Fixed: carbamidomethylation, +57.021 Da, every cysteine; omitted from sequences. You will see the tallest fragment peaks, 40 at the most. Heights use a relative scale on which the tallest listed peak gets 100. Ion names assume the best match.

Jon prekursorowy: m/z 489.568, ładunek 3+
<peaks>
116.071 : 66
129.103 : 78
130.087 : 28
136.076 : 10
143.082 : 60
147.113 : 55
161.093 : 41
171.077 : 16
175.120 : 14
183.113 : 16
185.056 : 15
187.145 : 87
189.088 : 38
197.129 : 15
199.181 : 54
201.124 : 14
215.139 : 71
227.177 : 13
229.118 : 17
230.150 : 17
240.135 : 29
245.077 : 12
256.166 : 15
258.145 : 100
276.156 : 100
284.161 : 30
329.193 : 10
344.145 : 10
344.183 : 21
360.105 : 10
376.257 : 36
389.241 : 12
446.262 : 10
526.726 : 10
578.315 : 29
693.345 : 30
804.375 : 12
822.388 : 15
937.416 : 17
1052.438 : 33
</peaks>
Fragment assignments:
- 129.103: y1-H2O
- 147.113: y1
- 161.093: a2
- 189.088: b2
- 376.257: y3
- 1052.438: y9
- 284.161: b3-H2O
- 693.345: y6
- 578.315: y5
- 130.087: y1-NH3
- 937.416: y8
- 171.077: b2-H2O
- 822.388: y7
- 804.375: y7-H2O
- 360.105: internal-DN[Deamidated]E
- 344.145: internal-LDN[Deamidated]
- 526.726: y9(2+)
Top candidate: STILDN[Deamidated]EDSDTKK 99%
PTMs: deamidation on N6 | Monoisotopic mass: 1465.6784 Da | Share of listed intensity explained: 38% | Cleavages seen: 8 of 12 | Protein match: Excitatory amino acid transporter 3 (SLC1A1, P43005) | Location: 489-501 | Order taken from the database: S1-T2, S9-D10, T11-K12

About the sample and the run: Taxonomy: Homo sapiens. The peptide ions were fragmented by HCD.